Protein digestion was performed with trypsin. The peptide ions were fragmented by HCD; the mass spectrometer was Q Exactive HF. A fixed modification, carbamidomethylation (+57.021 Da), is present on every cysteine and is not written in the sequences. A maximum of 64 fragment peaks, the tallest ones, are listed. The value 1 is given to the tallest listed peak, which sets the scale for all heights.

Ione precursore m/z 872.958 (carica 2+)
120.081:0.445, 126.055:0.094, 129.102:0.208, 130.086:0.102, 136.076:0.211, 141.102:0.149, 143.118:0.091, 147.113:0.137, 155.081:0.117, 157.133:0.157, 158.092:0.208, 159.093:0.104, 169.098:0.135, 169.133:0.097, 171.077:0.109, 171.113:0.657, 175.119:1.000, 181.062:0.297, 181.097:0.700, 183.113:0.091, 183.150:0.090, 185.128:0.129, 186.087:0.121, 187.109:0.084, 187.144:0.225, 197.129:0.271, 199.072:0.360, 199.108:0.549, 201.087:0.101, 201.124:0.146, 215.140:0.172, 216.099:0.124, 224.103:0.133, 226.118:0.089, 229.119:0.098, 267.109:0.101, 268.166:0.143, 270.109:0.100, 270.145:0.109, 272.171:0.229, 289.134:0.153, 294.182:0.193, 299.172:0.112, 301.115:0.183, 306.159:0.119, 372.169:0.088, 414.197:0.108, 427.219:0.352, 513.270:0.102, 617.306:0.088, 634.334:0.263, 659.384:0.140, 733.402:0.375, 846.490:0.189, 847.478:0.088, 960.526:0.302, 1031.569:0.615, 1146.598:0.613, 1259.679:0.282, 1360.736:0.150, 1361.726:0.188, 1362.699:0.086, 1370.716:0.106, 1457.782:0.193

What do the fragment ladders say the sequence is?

Converting the precursor at m/z 872.958 (2+) to neutral mass gives 1743.901 Da.

y ladder as read from the C-terminus, with water plus a proton (19.018) as the base:
y1 175.119: +156.101 = R
y2 306.159: +131.040 = M
y? 634.334: +328.175 = unidentified residues
y? 733.402: +99.068 = V
y? 846.490: +113.088 = L/I
y? 960.526: +114.036 = N
y? 1031.569: +71.043 = A
y? 1146.598: +115.029 = D
y? 1259.679: +113.081 = L/I
y? 1360.736: +101.057 = T
y? 1457.782: +97.046 = P
From the last y ion up to MH+: 287.13 = possibly M + R, or T + W

Combined: <287.13>PTLDANLV<328.175>MR. These steps give only the mass of each gap. Read L as L or I.

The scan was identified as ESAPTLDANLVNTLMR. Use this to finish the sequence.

287.13: ESA, 287.112 by calculation
328.175: NTL, 328.175 by calculation
Peptide mass: 1743.883 Da (calculated).

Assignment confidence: near certain
Assignments: 175.119 = y1, 306.159 = y2, 634.334 = y5, 733.402 = y6, 846.490 = y7, 960.526 = y8, 1031.569 = y9, 1146.598 = y10, 1259.679 = y11, 1360.736 = y12, 1457.782 = y13, 158.092 = y1-NH3, 289.134 = y2-NH3, 617.306 = y5-NH3, 199.072 = b2-H2O, 270.109 = b3-H2O, 270.145 = internal APT, 299.172 = internal ANL, 301.115 = internal DAN, 414.197 = internal LDAN, 427.219 = internal PTLD